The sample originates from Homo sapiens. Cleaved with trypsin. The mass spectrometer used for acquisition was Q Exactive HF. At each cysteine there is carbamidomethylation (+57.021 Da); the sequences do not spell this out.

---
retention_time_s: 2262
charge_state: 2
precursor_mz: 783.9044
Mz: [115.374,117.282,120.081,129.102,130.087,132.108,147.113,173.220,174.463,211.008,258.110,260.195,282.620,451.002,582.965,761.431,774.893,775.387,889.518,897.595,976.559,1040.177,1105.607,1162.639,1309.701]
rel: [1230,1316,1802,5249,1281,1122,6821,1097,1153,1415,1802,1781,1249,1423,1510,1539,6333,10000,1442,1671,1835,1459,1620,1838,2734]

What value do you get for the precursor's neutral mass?
Evaluating 2 × (m/z − 1.00728) gives 1565.794 Da.

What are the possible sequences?
QEFGESKEITSAIK [99%]

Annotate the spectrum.
147.113 (y1), 260.195 (y2), 761.431 (y7), 889.518 (y8), 976.559 (y9), 1105.607 (y10), 1162.639 (y11), 1309.701 (y12), 258.110 (b2), 129.102 (y1-H2O), 130.087 (y1-NH3), 774.893 (prec-H2O^2), 775.387 (prec-NH3^2), 120.081 (immonium F)

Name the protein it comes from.
Methylmalonyl-CoA mutase, mitochondrial (MMUT, P22033), residues 589 to 602.

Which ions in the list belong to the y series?
y1, y2, y7, y8, y9, y10, y11 and y12.

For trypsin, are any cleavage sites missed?
Count: 1. Location: after K7.